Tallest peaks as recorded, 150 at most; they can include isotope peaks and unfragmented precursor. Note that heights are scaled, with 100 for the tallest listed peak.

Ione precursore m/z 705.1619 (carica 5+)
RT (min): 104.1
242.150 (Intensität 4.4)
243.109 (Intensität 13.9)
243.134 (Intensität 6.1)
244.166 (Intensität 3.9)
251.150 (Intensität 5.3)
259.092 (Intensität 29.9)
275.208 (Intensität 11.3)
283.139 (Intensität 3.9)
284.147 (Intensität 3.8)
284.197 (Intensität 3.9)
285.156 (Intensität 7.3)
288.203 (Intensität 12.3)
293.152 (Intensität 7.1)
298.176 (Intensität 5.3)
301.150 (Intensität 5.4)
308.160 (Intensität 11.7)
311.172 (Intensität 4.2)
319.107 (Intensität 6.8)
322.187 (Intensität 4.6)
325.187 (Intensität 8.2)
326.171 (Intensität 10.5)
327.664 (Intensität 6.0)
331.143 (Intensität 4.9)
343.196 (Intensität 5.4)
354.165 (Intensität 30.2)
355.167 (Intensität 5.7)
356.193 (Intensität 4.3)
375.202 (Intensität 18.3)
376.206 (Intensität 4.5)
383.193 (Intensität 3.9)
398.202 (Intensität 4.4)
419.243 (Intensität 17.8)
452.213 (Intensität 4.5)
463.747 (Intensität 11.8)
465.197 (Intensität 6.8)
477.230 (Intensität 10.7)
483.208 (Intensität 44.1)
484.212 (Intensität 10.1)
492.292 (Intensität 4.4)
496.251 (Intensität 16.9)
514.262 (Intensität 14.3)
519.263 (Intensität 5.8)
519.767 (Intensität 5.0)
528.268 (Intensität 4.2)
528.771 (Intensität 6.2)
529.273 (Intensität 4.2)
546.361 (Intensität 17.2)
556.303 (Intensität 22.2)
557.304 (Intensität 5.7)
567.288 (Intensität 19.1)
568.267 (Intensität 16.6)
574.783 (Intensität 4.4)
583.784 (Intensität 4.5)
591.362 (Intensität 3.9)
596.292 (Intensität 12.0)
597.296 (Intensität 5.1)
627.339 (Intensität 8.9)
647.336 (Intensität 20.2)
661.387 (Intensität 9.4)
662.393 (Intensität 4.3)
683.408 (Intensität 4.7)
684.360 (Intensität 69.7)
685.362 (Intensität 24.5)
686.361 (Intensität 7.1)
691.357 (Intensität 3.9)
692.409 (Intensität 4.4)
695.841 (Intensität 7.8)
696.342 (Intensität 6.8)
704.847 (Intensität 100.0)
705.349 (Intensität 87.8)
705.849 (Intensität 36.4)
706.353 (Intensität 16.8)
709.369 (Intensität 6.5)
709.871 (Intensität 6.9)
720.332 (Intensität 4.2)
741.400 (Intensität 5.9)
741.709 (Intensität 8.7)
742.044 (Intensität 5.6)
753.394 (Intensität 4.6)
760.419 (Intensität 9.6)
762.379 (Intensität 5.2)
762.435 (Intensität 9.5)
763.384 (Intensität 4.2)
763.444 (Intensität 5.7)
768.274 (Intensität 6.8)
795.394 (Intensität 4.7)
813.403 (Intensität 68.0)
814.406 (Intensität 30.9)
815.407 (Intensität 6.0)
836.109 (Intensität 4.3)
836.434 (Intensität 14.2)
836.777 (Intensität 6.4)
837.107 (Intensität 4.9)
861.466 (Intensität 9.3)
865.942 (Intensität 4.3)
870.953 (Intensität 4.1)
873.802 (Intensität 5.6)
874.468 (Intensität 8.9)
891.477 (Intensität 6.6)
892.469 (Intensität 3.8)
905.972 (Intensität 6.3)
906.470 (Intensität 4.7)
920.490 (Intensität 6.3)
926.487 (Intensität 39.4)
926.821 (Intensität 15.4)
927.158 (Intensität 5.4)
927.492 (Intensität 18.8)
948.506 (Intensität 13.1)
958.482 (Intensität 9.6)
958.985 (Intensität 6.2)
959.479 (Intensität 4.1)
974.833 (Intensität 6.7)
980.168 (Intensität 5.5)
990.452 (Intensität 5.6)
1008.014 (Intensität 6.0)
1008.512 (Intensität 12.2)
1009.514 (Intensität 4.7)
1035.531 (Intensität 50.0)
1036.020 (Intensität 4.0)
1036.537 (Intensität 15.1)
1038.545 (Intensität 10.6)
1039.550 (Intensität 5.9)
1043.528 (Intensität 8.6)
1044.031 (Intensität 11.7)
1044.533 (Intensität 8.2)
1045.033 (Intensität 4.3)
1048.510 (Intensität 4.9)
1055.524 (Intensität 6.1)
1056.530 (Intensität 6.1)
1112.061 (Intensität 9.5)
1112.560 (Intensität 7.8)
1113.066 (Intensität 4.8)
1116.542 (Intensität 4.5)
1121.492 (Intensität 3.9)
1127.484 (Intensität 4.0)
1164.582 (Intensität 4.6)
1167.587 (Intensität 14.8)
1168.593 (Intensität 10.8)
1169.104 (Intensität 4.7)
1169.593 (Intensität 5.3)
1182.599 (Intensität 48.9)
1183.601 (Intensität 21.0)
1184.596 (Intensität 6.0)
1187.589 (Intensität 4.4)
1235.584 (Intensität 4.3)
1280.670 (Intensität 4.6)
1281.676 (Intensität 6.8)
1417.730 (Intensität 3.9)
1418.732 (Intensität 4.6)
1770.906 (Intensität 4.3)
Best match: QTIGNAC(cam)GTIGLIHAVANNQAHLEFETDSALKK [99%]
Theoretical neutral mass: 3520.7733 Da
Precursor error: -0.0 ppm
Bonds covered: 19 of 32
Order not shown by the fragments: Q1-I3, G4-N5, A6-C7, G8-T9, G11-I13, A17-N18, N19-A21, S29-L31
Marked peaks:
926.49	y26^3
567.29	b6-H2O
546.36	y5
496.25	b5-H2O
568.27	b6-NH3
926.82	y26^3 isotope
1167.59	y10
514.26	b5
243.11	int(GNA)
1008.51	b20-H2O^2
1044.03	y19^2 isotope
275.21	y2
1168.59	y10 isotope
1038.55	y9
326.17	b3-NH3
958.48	y17^2
1112.06	y20^2
762.44	y7
661.39	y6
741.71	y20^3
1043.53	y19^2
1044.53	y19^2 2nd isotope
325.19	b3-H2O
1112.56	y20^2 isotope
285.16	int(IGN)
709.87	b14-H2O^2
319.11	int(C(cam)GT)
1281.68	y11 isotope
891.48	y8
709.37	y12^2
958.99	y17^2 isotope
1008.01	y18^2
1039.55	y9 isotope
763.44	y7 isotope
742.04	y20^3 isotope
873.80	y24^3
927.16	y26^3 2nd isotope
343.20	b3
1169.59	y10 2nd isotope
1113.07	y20^2 2nd isotope
1418.73	b14-H2O
1280.67	y11
322.19	int(IHA)
242.15	int(AVA)
356.19	int(IGNA)
836.11	y23^3
1045.03	y19^2 3rd isotope
662.39	y6 isotope
865.94	y15^2
959.48	y17^2 2nd isotope
284.20	int(IGL)
383.19	b4-NH3
1417.73	y12

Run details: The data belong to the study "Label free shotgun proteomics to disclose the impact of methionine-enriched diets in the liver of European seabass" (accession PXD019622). This sample is of Dicentrarchus labrax origin. Sample details: material: liver; time: 85 days of feeding. Protease used: trypsin. Spectra were acquired on Q Exactive.